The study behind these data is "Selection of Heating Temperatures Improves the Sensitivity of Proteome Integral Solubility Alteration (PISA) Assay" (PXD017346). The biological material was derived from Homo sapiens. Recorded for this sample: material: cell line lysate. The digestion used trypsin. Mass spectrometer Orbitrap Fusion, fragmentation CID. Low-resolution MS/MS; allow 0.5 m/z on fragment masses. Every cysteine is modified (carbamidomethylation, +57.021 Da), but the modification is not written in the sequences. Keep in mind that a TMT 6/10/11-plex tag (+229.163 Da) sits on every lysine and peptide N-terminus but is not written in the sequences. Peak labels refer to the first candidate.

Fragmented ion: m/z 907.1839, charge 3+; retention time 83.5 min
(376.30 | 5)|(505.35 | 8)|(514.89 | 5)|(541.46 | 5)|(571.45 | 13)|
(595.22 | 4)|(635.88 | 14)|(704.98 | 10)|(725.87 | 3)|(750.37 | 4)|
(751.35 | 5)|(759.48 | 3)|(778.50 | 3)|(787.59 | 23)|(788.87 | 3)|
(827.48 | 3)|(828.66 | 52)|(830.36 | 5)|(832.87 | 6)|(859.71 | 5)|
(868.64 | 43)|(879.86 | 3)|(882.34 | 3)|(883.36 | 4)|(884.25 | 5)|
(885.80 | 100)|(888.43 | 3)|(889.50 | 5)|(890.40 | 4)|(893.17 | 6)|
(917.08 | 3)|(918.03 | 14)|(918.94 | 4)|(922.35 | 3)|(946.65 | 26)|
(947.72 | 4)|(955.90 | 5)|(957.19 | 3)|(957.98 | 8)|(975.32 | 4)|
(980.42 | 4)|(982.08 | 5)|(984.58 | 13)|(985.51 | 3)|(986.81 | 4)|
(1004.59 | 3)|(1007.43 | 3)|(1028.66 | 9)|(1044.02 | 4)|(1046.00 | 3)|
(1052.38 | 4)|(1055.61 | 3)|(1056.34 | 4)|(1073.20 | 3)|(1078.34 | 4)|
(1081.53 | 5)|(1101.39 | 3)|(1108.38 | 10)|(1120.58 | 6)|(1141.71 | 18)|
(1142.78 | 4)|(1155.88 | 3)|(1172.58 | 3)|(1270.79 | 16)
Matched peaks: 376.30 = y1 +K; 505.35 = y2 +E; 885.80 = y6; 984.58 = y7 +V; 1055.61 = y8 +A; 541.46 = b3 +LVV; 1028.66 = b8; 1141.71 = b9 +L; 571.45 = b9^2; 1270.79 = b10 +E; 635.88 = b10^2; 868.64 = b14^2; 918.03 = b15^2 +V; 1108.38 = b19^2; 828.66 = y5 or b6; 946.65 = y15^2 or b16^2; 985.51 = y7 isotope; 1142.78 = b9 isotope
Proposed sequence: LVVSSLEALESCFAVGPIIEK
Chance of being right: 0.99
PTMs: only the fixed ones | Elemental formula: C118[13C]8H209N25[15N]2O36S | Calculated monoisotopic mass: 2718.5283 Da | Mass error: +0.6 ppm | Share of listed intensity explained: 63% | Cleavages seen: 9 of 20 | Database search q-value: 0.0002 | Protein: E3 ubiquitin-protein ligase UBR4 (UBR4, Q5T4S7) | Taxon: Homo sapiens | Neutral mass: 2718.530 Da